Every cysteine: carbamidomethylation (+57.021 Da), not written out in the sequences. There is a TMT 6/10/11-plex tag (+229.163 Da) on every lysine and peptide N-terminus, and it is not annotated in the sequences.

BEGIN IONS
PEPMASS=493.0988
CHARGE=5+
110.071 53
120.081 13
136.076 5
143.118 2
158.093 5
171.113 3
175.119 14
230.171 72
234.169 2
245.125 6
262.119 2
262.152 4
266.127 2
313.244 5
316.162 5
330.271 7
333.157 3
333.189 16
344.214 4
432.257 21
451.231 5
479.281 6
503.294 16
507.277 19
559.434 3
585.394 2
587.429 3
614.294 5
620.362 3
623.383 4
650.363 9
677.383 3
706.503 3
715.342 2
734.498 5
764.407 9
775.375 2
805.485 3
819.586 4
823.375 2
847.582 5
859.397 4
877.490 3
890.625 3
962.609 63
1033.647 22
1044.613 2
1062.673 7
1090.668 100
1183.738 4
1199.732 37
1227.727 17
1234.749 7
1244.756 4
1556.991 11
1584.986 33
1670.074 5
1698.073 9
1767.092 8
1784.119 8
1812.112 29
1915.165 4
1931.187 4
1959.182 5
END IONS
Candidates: {"KFLDAGHKLNFAVASR": 0.99}
Molecular formula: C105[13C]12H188N27[15N]3O27
Calculated monoisotopic mass: 2460.4574 Da
Error: +0.1 ppm
Cleavages seen: 15 of 15
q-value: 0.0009
Neutral mass: 2460.458 Da
Residues the ladder does not order: none
Peak identities: 110.071 Imm-H; 120.081 Imm-F; 143.118 internal-AV-CO; 158.093 y1-NH3; 171.113 internal-AV; 175.119 y1; 230.171 whole tag; 245.125 y2-NH3; 262.119 internal-NF; 262.152 y2; 266.127 internal-AGH; 316.162 y3-NH3; 333.157 internal-NFA; 333.189 y3; 432.257 y4; 503.294 y5; 559.434 a1; 585.394 internal-KLN; 587.429 b1; 623.383 internal-AGHK; 650.363 y6; 706.503 a2; 734.498 b2; 764.407 y7; 819.586 a3; 847.582 b3; 877.490 y8; 962.609 b4; 1033.647 b5; 1062.673 a6; 1090.668 b6; 1199.732 a7; 1227.727 b7; 1234.749 y9; 1556.991 a8; 1584.986 b8; 1670.074 a9; 1698.073 b9; 1784.119 a10; 1812.112 b10; 1931.187 a11; 1959.182 b11

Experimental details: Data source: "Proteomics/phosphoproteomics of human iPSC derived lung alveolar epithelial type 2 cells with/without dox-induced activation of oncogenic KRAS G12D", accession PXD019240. Material from Homo sapiens was analysed. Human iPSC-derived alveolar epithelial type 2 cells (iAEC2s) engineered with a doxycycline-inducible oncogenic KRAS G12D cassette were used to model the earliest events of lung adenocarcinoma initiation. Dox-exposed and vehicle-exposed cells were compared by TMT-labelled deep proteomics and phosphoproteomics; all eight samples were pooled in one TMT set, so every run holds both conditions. Sample conditions: strain: iPSC line with NKX2-1 GFP and SFTPC tdTomato reporters; material: iPSC-derived alveolar epithelial type 2 cells; genotype: doxycycline-inducible KRAS G12D in AAVS1; extract: whole proteome; tmt mix: doxycycline vs vehicle. The protease used was trypsin. Recorded on Q Exactive HF-X. Processing: isotope clusters collapsed and converted to charge 1; other peaks left as measured.